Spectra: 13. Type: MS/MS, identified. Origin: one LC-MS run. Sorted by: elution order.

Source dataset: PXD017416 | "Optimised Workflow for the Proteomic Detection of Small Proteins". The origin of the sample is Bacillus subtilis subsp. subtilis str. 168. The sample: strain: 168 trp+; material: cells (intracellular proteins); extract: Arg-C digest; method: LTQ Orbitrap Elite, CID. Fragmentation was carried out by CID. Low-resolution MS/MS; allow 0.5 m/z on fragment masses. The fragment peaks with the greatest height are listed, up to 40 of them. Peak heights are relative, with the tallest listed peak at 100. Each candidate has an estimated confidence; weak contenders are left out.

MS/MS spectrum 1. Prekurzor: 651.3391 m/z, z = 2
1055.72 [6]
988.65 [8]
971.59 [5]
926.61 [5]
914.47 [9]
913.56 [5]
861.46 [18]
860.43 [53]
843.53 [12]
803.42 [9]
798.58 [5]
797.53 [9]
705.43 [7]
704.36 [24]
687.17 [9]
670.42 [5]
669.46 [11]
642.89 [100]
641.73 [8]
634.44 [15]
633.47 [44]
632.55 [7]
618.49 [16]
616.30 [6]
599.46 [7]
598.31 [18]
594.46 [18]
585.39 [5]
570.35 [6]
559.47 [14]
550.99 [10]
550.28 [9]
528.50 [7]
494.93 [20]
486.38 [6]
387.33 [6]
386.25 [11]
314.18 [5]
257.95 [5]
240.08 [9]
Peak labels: y6 (633.47), y7 (704.36), y8 (803.42), y9 (860.43), y10 (988.65), y10^2 (494.93), y11^2 (559.47), b3 (314.18), b6 (598.31), b7 (669.46), b8 (797.53), b9 (926.61), b10 (1055.72), b12^2 (585.39), y6-17 (616.30), y10-17 (971.59), y11-18^2 (550.28), a6 (570.35), b6 13C (599.46), y6 13C (634.44), b7 13C (670.42), y7 13C (705.43), b8 13C (798.58), y9 13C (861.46)
Match: ALEKGVAKEEGGN, very strong, 99%
Molecular formula: C54H92N16O21
Intensity explained: 57%
Protein's organism: Bacillus subtilis
Precursor neutral mass: 1300.664 Da
Residues the ladder does not order: A1-L2

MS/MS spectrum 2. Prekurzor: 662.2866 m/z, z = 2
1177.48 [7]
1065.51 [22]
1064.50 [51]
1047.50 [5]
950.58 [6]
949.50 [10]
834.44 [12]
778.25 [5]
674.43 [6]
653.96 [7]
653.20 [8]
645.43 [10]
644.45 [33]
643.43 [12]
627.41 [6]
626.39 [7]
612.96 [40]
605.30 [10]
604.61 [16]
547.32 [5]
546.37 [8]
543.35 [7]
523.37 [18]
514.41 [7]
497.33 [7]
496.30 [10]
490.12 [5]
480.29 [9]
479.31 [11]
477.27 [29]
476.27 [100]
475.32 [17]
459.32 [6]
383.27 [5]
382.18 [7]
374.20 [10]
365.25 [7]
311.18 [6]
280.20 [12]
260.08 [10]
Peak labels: y3 (374.20), y4 (475.32), y5 (546.37), y6 (674.43), y7 (834.44), y8 (949.50), y9 (1064.50), y10^2 (612.96), b4 (490.12), b6 (778.25), b10 (1177.48), b2 or y2 (260.08), parent-18^2 (653.20), y8 13C (950.58), y9 13C (1065.51)
Match: VC[Carbamidomethyl]DDC[Carbamidomethyl]QATNIK, very strong, 99%
Molecular formula: C51H86N16O21S2
Intensity explained: 38%
Protein's organism: Bacillus subtilis
Precursor neutral mass: 1322.559 Da
Residues the ladder does not order: N9-I10

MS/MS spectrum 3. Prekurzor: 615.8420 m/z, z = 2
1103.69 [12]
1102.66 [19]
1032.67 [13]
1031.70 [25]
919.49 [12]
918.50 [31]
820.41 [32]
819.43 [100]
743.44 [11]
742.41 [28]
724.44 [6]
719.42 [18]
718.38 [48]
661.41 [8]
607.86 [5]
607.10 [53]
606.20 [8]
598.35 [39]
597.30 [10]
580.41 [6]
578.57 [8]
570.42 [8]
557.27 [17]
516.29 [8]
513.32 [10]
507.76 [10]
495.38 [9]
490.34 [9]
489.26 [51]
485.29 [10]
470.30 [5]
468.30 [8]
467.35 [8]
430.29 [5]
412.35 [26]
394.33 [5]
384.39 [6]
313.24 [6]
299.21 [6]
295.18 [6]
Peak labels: y5 (489.26), y7 (661.41), y8 (718.38), y9 (819.43), y10 (918.50), y11 (1031.70), y11^2 (516.29), y12 (1102.66), b3 (313.24), b4 (412.35), b5 (513.32), b6 (570.42), b8 (742.41), b3-18 (295.18), b4-18 (394.33), b5-18 (495.38), b8-18 (724.44), a5 (485.29), parent-18^2 (607.10), y5 13C (490.34), y8 13C (719.42), b8 13C (743.44), y9 13C (820.41), y10 13C (919.49), y11 13C (1032.67), y12 13C (1103.69)
Match: KALVTGGDSGIGR, very strong, 99%
Molecular formula: C51H91N17O18
Intensity explained: 80%
Protein's organism: Bacillus subtilis
Precursor neutral mass: 1229.669 Da
Residues the ladder does not order: G7-D8, S9-R13

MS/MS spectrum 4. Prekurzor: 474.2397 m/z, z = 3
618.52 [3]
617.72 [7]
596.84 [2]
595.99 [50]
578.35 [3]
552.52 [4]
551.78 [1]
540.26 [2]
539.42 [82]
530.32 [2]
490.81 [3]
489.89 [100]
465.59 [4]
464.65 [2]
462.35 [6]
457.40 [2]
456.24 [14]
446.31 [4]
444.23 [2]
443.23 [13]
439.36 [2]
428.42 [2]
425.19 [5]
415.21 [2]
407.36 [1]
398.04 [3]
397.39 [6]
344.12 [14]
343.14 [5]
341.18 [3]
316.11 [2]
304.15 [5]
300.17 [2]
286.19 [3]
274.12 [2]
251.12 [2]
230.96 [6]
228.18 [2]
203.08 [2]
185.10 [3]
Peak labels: y7^2 (446.31), y8^2 (489.89), y9^2 (539.42), y10^2 (595.99), b2 (230.96), b3 (344.12), b4 (443.23), b4-18 (425.19), b4 13C (444.23)
Match: DDLVSTNEKIMR, strong, 90%
Molecular formula: C58H101N17O22S
Intensity explained: 74%
Protein's organism: Bacillus subtilis
Precursor neutral mass: 1419.697 Da
Residues the ladder does not order: T6-R12

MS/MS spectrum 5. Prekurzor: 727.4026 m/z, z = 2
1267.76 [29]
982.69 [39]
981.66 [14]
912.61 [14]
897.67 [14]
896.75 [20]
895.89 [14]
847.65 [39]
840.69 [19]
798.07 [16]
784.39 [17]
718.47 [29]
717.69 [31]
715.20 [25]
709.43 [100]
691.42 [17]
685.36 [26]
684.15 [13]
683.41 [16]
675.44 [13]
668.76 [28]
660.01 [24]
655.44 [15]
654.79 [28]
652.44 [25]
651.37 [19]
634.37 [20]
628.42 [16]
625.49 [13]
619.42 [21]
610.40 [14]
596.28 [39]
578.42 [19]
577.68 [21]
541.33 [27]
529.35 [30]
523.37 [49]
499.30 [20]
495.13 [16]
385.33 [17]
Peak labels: y5 (529.35), y6 (628.42), y8 (840.69), b4 (499.30), b9 (982.69), y6-18 (610.40), b5-18 (596.28), b6-18 (709.43)
Match: EKQIDLVVGPEAR, strong, 90%
Molecular formula: C63H108N18O21
Intensity explained: 29%
Protein's organism: Bacillus subtilis
Precursor neutral mass: 1452.791 Da
Residues the ladder does not order: E1-I4, L6-V7, P10-R13

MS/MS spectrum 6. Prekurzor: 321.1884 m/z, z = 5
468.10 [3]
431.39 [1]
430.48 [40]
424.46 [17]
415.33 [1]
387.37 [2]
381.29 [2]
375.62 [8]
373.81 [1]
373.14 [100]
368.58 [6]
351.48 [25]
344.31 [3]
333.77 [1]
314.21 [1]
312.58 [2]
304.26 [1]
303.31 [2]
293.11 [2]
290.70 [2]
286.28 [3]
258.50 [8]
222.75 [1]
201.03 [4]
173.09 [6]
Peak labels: y9^3 (344.31), y11^3 (430.48), y12^3 (468.10), b2 (201.03), y11-18^3 (424.46), a2 (173.09), a3 (286.28)
Match: ISIEEVKHVAHLAR, strong, 90%
Molecular formula: C71H120N22O20
Intensity explained: 31%
Protein's organism: Bacillus subtilis
Precursor neutral mass: 1600.906 Da
Residues the ladder does not order: I1-S2, V6-R14

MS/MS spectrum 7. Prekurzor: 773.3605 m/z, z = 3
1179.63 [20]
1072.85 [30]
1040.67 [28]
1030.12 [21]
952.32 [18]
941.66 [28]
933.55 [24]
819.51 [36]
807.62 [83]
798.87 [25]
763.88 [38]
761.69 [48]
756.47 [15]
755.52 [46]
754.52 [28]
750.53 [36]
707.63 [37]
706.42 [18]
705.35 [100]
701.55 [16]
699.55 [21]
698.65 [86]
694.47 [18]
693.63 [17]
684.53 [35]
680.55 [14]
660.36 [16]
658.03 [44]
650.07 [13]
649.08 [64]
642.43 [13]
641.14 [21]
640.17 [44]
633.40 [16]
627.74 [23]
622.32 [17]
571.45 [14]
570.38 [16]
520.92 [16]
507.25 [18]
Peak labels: y4 (507.25), y6 (705.35), y7 (819.51), y8 (933.55), y10 (1179.63), y11^2 (640.17), b9 (941.66), b10 (1040.67), b10^2 (520.92), b11^2 (570.38), b13^2 (693.63), b14^2 (750.53), b15^2 (807.62), b20^2 (1072.85), y12-18^2 (680.55), b13-18^2 (684.53), y6 13C (706.42)
Match: NKGVLNDSIVVDMNNPTC[Carbamidomethyl]GDR, strong, 90%
Molecular formula: C93H156N30O35S2
Intensity explained: 46%
Protein's organism: Bacillus subtilis
Precursor neutral mass: 2317.060 Da
Residues the ladder does not order: N1-I9, D12-M13, P16-T17, C18-D20

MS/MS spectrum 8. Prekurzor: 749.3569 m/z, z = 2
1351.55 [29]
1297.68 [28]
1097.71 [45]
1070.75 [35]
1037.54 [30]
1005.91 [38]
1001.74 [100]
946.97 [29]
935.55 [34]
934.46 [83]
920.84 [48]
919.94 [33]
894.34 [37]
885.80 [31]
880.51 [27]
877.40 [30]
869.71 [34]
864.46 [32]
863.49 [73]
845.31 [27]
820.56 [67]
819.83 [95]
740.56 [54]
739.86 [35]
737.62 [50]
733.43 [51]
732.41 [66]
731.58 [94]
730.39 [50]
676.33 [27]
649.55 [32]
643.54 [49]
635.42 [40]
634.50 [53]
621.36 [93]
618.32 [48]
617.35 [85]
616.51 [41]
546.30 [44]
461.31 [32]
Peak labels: y4 (461.31), y5 (621.36), y7 (863.49), y8 (934.46), y9 (1097.71), y11 (1297.68), y11^2 (649.55), b8 (877.40), b9 (1037.54), b12 (1351.55), y7-18 (845.31), b5-18 (546.30), parent-18^2 (740.56), y7 13C (864.46), y8 13C (935.55)
Match: SIAEYAIEC[Carbamidomethyl]SLNK, strong, 90%
Molecular formula: C64H104N16O23S
Intensity explained: 34%
Protein's organism: Bacillus subtilis
Precursor neutral mass: 1496.699 Da
Residues the ladder does not order: S1-I2, A3-E4, I7-E8, S10-N12

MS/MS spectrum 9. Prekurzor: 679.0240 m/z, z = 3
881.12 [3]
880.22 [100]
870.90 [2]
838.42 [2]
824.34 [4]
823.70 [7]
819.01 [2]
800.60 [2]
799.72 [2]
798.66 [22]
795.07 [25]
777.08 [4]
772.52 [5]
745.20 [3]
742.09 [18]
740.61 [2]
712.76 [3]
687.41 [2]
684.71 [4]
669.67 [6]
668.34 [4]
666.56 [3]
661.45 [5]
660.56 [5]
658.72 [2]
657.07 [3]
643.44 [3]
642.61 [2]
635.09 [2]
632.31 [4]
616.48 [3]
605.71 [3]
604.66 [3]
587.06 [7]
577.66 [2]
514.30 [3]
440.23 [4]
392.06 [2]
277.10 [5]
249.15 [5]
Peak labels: y6 (616.48), y7 (687.41), y15^2 (742.09), y16^2 (798.66), y17^2 (880.22), b2 (277.10), b3 (440.23), b5 (668.34), b15^2 (795.07), a2 (249.15)
Match: YLYLDPEVGGKIAVAEAAR, strong, 90%
Molecular formula: C93H147N23O28
Intensity explained: 65%
Protein's organism: Bacillus subtilis
Precursor neutral mass: 2034.050 Da
Residues the ladder does not order: Y1-L2, P6-I12, V14-A15, E16-R19

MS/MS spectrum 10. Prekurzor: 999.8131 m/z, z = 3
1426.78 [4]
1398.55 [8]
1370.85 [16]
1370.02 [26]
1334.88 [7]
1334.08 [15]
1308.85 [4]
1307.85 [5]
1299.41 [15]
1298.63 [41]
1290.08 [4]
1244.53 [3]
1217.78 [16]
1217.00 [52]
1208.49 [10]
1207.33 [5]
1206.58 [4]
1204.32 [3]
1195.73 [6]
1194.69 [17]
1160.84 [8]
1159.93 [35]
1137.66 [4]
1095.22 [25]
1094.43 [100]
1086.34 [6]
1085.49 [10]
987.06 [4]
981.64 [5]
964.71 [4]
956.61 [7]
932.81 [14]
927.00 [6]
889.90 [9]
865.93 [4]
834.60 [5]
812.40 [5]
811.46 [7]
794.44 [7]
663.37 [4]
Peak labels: y7 (834.60), y10 (1137.66), y11 (1194.69), y12 (1307.85), y20^2 (1094.43), y21^2 (1159.93), y22^2 (1217.00), y23^2 (1298.63), y24^2 (1334.08), y24^3 (889.90), y25^2 (1398.55), y25^3 (932.81), b7 (811.46), b25^2 (1370.02), b6-17 (663.37), b7-17 (794.44), y20-18^2 or y20-17^2 (1085.49), b7 13C (812.40), y11 13C (1195.73), y12 13C (1308.85)
Match: MAEAYNMPVENIKQAIGSTDAMKEDLK, strong, 90%
Molecular formula: C127H209N33O44S3
Intensity explained: 70%
Protein's organism: Bacillus subtilis
Precursor neutral mass: 2996.417 Da
Residues the ladder does not order: M1-A2, P8-A15, S18-D20, A21-D25, L26-K27

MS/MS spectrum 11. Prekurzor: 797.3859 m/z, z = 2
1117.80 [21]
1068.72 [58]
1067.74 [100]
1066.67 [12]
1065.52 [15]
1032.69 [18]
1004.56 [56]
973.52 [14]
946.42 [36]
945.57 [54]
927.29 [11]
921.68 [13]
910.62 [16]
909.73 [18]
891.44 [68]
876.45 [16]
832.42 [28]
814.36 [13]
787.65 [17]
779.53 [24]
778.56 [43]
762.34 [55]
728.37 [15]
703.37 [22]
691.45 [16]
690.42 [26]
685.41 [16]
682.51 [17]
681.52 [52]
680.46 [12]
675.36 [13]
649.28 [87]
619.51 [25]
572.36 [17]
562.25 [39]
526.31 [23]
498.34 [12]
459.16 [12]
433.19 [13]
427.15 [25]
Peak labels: y3 (433.19), y4 (562.25), y5 (649.28), y6 (762.34), y7 (891.44), y8 (1004.56), b6 (703.37), b7 (832.42), b8 (945.57), b9 (1032.69), b4-18 (459.16), b5-18 (572.36), b6-18 (685.41), b7-18 (814.36), a6 (675.36), b8 13C (946.42)
Match: EFAELLEISEEER, very strong, 99%
Molecular formula: C69H108N16O27
Intensity explained: 48%
Protein's organism: Bacillus subtilis
Precursor neutral mass: 1592.757 Da
Residues the ladder does not order: E1-L5, E11-R13

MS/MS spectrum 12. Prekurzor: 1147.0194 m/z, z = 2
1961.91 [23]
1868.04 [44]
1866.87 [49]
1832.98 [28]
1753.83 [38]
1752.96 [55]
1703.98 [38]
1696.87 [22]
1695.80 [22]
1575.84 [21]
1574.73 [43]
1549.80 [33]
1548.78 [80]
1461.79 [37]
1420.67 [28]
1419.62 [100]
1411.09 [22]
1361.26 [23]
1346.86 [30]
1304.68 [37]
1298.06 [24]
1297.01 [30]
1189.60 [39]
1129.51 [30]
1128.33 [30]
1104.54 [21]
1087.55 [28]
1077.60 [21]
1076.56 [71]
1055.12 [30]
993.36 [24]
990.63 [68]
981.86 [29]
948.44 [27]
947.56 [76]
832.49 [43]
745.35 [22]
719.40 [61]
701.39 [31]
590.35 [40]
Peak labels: y5 (590.35), y6 (719.40), y7 (832.49), y8 (947.56), y9 (1076.56), y10 (1189.60), y11 (1304.68), y12 (1419.62), y13 (1548.78), y14 (1695.80), y15 (1752.96), y16 (1866.87), y17^2 (990.63), y18^2 (1055.12), b7 (745.35), b10 (1104.54), b13 (1461.79), b14 (1574.73), b15 (1703.98), b16 (1832.98), b17 (1961.91), b10-17 (1087.55), y6-18 or y12-18^2 (701.39), y8 13C (948.44), y9 13C (1077.60), y12 13C (1420.67), y13 13C (1549.80), b14 13C (1575.84), y14 13C (1696.87), y15 13C (1753.83), y16 13C (1868.04)
Match: AIEINGFEDDLEDLEEEAKN, very strong, 99%
Molecular formula: C97H149N23O41
Intensity explained: 84%
Protein's organism: Bacillus subtilis
Precursor neutral mass: 2292.024 Da
Residues the ladder does not order: A1-I2, A18-N20

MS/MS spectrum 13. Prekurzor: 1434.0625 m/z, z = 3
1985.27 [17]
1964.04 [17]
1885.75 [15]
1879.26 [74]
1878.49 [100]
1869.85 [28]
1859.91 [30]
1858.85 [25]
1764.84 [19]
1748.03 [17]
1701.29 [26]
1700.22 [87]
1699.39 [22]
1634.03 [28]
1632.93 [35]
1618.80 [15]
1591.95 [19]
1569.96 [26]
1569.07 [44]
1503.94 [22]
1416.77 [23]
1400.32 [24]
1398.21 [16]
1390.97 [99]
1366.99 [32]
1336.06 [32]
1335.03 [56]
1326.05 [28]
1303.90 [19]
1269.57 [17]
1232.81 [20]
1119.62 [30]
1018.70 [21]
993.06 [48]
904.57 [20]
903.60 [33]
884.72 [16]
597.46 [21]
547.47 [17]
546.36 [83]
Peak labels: y5 (546.36), y8 (903.60), y9 (1018.70), y10 (1119.62), y11 (1232.81), y12 (1303.90), y13 (1390.97), y14 (1503.94), y15 (1632.93), y16 (1748.03), y25^2 (1366.99), b5 (597.46), b15 (1569.07), b17^2 (884.72), b25^2 (1335.03), b32^2 (1699.39), b13 or b25-18^2 (1326.05), y5 13C (547.47), y8 13C (904.57), b15 13C (1569.96), y15 13C (1634.03)
Match: VRELVVQAGNTGTQDKATDLQSIQDEISALTDEIDGISNR, strong, 90%
Molecular formula: C178H299N53O70
Intensity explained: 52%
Protein's organism: Bacillus subtilis
Precursor neutral mass: 4299.166 Da
Residues the ladder does not order: V1-V5, V6-D15, K16-A17, T18-Q24, E33-D35, G36-R40